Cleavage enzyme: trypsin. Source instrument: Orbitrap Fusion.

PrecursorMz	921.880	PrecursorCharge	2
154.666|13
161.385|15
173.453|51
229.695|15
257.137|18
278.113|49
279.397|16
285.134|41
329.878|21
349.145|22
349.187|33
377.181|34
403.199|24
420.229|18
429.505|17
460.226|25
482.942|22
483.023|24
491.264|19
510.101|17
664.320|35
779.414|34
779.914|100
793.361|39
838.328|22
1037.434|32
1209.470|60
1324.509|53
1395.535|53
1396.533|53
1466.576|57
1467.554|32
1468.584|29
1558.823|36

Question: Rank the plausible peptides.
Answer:
1. GGYVAADGDEDEGFGGNGR | high, 99%

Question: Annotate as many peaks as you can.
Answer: 278.11 (b3), 349.19 (a4), 377.18 (b4), 403.20 (y4), 460.23 (y5), 664.32 (y7), 793.36 (y8), 1037.43 (y10), 1209.47 (y12), 1324.51 (y13), 1395.54 (y14), 1396.53 (y14 isotope), 1466.58 (y15)